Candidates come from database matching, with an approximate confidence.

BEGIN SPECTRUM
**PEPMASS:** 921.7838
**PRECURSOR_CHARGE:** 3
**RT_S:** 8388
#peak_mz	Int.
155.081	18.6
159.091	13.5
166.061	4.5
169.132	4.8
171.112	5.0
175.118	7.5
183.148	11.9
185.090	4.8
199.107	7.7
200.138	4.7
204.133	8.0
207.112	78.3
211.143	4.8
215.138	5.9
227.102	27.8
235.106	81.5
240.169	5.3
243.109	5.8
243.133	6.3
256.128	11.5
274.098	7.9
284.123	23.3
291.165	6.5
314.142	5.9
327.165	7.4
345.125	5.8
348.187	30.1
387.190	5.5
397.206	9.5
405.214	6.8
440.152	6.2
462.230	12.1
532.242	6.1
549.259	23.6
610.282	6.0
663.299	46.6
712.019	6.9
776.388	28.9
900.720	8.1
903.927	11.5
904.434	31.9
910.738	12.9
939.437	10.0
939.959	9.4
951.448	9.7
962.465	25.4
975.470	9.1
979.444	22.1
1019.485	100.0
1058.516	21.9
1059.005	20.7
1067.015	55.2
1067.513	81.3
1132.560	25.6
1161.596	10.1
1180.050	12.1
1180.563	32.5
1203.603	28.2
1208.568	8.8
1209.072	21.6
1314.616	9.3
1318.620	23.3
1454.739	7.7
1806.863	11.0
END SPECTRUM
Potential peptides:
1. SFLGPEPSAAPIENQALGWLNSNGSGK plus a sodium ion in place of a proton (+21.982 Da), site not determined (prob. 0.90)
Measured neutral mass: 2762.330 Da
Annotation: 155.081 GP internal, 159.091 imm. W, 171.112 LG internal, 183.148 PI-CO internal, 185.090 PS internal, 199.107 PE-CO internal, 204.133 y2, 207.112 a2, 211.143 PI internal, 227.102 PE internal, 235.106 b2, 243.109 NQ internal, 256.128 PSA internal, 284.123 GPE internal, 291.165 y3, 314.142 NQA internal, 327.165 PSAA internal, 348.187 b3, 397.206 LGPE internal, 405.214 b4, 462.230 y5, 532.242 y6-NH3, 549.259 y6, 663.299 y7, 776.388 y8, 903.927 y17^2+, 962.465 y9, 1019.485 y10, 1058.516 y21-NH3^2+, 1067.015 y21^2+, 1067.513 y21^2+ isotope, 1132.560 y11, 1180.050 y23^2+, 1203.603 y12, 1208.568 y24^2+, 1209.072 y24^2+ isotope, 1314.616 y13-NH3, 1318.620 b13, 1806.863 y17

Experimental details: The peptides come from proteins digested with trypsin. MS/MS on Q Exactive, fragmentation by HCD.